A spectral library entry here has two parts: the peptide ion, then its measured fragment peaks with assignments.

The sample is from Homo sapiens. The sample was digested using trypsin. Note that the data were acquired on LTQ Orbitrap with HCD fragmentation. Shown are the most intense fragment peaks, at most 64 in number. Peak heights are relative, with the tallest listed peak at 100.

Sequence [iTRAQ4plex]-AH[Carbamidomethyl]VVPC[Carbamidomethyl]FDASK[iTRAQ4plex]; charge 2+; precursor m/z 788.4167
101.087 12
110.071 12 H immonium
112.087 6
120.080 8 F immonium
122.071 8
140.081 6
143.081 12
145.108 18
148.890 8
152.081 6
158.092 6
167.093 69
171.075 12
173.521 11
175.119 26
179.092 7
188.150 7 a1
221.139 13
246.125 9
246.195 8
254.161 6
260.136 10
262.120 12
266.124 9
266.160 9 internal H[Carbamidomethyl]V-CO
272.171 20
290.115 16
291.217 62 y1
294.155 13 internal H[Carbamidomethyl]V
360.237 7 y2-H2O
361.189 8
375.214 34
376.382 6
378.249 57 y2
382.233 18 a2
402.247 9
404.300 7
410.229 60 b2
416.261 12
428.878 8
428.908 7
431.276 9 y3-H2O
449.286 100 y3
461.284 6
465.309 7
481.303 47 a3
502.254 6
506.305 9
509.297 52 b3
520.187 9 internal PC[Carbamidomethyl]FD
531.287 9
564.314 9 y4
577.342 9
580.372 6 a4
604.339 10
608.366 53 b4
645.308 7
680.845 11 y10 2+
707.869 9
711.380 13 y5
717.422 12
740.423 6
750.697 7
968.472 19 y7
Estimated confidence: very likely, 90%

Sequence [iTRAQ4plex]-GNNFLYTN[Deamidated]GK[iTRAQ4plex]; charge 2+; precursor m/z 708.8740
101.088 2
120.081 2 F immonium
136.075 1 Y immonium
145.108 5
145.113 4
174.139 1 a1
175.119 1
202.135 2 b1
244.177 1
288.181 1 a2
291.216 8 y1
316.176 4 b2
327.215 1
330.228 2 y2-H2O
333.202 1
344.241 1
345.225 2
346.234 1
347.236 1
348.238 100 y2
372.236 4
385.197 3
388.268 1
398.250 2
402.224 4 a3
413.193 2 b3-NH3
414.223 1
416.262 6
430.219 29 b3
431.202 4
445.256 4 y3-H2O
446.235 2 y3-NH3
463.266 22 y3
470.275 1
487.300 6
532.266 3
546.301 3 y4-H2O
549.292 15 a4
564.313 12 y4
577.287 23 b4
645.351 1
657.372 3
662.376 2 a5
672.407 1
673.345 2 b5-NH3
690.371 12 b5
699.871 3 p-H2O 2+
700.359 5 p-NH3 2+
705.371 1
727.377 9 y5
840.462 3 y6
853.433 2 b6
930.483 4
1069.509 1 b8
Estimated confidence: near certain, 99%

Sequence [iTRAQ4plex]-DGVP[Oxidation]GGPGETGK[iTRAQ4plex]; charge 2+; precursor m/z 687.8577
101.087 2
112.075 1
127.086 2 internal GP-CO
143.081 3 internal P[Oxidation]G-CO
145.107 4
145.113 2
155.081 2 internal GP
167.080 1
171.076 4 internal P[Oxidation]G
175.118 1
188.150 3
260.137 14 b1
284.124 1 internal PGE
291.215 10 y1
316.175 3
317.159 15 b2
325.150 2 internal P[Oxidation]GGP
341.145 1 internal GPGE
348.237 15 y2
368.218 3
370.221 14
382.171 1 internal P[Oxidation]GGPG
387.230 1
388.232 100 a3
398.217 1 b3-H2O
415.225 1
416.227 50 b3
419.273 1
431.275 1 y3-H2O
449.285 26 y3
461.284 8
465.211 1
471.241 2 y9-H2O 2+
480.249 8 y9 2+
493.204 1
501.242 2
511.213 3 internal P[Oxidation]GGPGE
529.273 2 b4
532.323 4
538.321 1
544.334 3
546.339 2
548.316 2
560.316 2 y4-H2O
578.329 3 y4
586.296 2 b5
594.254 1
615.371 1
635.348 3 y5
639.860 1
643.319 2 b6
651.272 1
678.856 2 p-H2O 2+
732.401 10 y6
768.366 1
789.422 6 y7
846.441 3 y8
941.487 1 y9-H2O
959.490 15 y9
Estimated confidence: very likely, 90%